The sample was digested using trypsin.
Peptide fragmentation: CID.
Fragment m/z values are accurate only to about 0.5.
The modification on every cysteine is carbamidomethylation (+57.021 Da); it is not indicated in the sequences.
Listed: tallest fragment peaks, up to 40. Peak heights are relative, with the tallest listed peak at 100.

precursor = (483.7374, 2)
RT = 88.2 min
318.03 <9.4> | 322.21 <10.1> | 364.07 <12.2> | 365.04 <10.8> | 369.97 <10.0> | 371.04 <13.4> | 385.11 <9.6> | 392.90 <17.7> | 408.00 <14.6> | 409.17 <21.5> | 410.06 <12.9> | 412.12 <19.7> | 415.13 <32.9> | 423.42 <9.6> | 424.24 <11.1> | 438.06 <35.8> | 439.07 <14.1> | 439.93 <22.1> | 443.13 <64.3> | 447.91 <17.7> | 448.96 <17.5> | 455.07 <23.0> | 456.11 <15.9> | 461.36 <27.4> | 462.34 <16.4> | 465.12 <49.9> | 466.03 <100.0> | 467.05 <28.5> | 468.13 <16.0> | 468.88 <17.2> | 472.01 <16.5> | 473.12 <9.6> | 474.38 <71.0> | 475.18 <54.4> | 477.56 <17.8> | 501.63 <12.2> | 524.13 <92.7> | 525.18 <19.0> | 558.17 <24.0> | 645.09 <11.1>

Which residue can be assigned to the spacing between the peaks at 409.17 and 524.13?
Gap 114.96: aspartate (D), residue mass 115.03.

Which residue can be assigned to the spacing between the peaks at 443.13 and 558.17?
Difference 115.04, in line with aspartate (D) (residue mass 115.03).

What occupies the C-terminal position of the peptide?
Arginine, i.e. R.

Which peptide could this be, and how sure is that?
[Gln->pyro-Glu]-QAFIDSFR [85%]; anything else [15%]

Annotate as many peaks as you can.
322.21 is y2 | 409.17 is y3 | 443.13 is b4 | 474.38 is parent-H2O++ | 524.13 is y4 | 525.18 is y4 iso1 | 558.17 is b5 | 645.09 is b6

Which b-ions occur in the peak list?
b4, b5 and b6.

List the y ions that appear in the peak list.
y2, y3 and y4.

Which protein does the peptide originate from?
T-protein (tyrA, P07023), residues 337 to 344.

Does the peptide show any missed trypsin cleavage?
The peptide contains none.